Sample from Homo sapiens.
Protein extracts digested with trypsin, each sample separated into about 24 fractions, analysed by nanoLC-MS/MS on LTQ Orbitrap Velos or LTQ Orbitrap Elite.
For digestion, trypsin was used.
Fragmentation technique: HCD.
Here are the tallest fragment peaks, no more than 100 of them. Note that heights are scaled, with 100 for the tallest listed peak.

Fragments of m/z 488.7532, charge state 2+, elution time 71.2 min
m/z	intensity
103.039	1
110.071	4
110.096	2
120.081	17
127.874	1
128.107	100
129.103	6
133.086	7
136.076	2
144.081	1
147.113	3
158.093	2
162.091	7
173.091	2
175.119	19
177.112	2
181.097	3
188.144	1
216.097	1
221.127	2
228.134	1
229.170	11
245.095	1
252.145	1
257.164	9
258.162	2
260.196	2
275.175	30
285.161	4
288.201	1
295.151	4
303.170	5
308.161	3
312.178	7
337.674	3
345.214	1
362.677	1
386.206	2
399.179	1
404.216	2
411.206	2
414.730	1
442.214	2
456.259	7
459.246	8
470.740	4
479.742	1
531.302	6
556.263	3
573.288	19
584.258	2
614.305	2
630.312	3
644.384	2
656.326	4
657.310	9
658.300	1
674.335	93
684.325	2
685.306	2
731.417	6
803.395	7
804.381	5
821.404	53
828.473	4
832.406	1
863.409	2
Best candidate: [Acetyl]-LFTNFHR [tentative, 50%]; [Acetyl]-IFTNFHR [tentative, 50%]
I/L variants: identical fragment masses.
Neutral mass: 975.492 Da
Fragment ions for the first candidate: immonium H = 110.071 | immonium F = 120.081 | a(1) = 128.107 | y(1)-NH3 = 158.093 | y(1) = 175.119 | internal TN = 216.097 | a(2) = 275.175 | b(2)-H2O = 285.161 | y(2)-NH3 = 295.151 | b(2) = 303.170 | y(2) = 312.178 | y(5)++ = 337.674 | b(3)-H2O = 386.206 | internal NFH = 399.179 | b(3) = 404.216 | y(6)++ = 411.206 | y(3) = 459.246 | y(4)-NH3 = 556.263 | y(4) = 573.288 | y(5)-H2O = 656.326 | y(5)-NH3 = 657.310 | y(5) = 674.335 | y(6)-H2O = 803.395 | y(6)-NH3 = 804.381 | y(6) = 821.404